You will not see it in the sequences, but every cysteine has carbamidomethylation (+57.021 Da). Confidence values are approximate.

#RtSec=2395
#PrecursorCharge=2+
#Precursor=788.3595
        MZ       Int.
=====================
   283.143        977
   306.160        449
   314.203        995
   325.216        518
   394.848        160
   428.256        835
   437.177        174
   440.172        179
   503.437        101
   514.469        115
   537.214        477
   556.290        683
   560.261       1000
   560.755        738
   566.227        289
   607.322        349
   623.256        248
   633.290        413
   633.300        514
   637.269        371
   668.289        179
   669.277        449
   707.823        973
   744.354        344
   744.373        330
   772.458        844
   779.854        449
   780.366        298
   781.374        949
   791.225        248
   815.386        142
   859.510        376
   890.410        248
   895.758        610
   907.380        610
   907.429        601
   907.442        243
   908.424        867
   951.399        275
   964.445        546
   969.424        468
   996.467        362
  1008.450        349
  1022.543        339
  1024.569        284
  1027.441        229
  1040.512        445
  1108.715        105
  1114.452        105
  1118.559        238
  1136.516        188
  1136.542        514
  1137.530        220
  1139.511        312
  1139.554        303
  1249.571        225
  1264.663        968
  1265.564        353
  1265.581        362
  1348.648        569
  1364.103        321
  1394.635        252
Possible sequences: {"YFEQTYHGLMMR": "99%"}
Modifications: none | Chemical formula: C71H102N18O19S2 | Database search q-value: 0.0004 | From protein: Aspartate carbamoyltransferase (pyrB, A0ABY6HQW9) | Location: 297-308 | Precursor neutral mass: 1574.704 Da
Ion assignments: {"a2": 283.143, "y2": 306.160, "y9-NH3++": 560.261, "y10++": 633.290, "b5": 669.277, "y6": 744.373, "prec-NH3++": 779.854, "y7-NH3": 890.410, "y7": 907.429, "b7-H2O": 951.399, "b7": 969.424, "y9": 1136.542, "b9": 1139.511, "y10": 1265.581, "y11-H2O": 1394.635}

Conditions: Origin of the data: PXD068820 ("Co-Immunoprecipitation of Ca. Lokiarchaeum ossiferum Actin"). The sample comes from Candidatus Lokiarchaeum ossiferum. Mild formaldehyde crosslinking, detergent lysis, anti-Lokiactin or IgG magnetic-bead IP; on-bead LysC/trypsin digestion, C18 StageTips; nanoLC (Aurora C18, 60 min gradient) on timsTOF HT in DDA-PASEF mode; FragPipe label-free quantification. Sample conditions: material: formaldehyde-crosslinked cell lysate; treatment: IgG beads (control); extract: immunoprecipitation, on-bead digest. Digestion was done with trypsin. Acquired on timsTOF HT.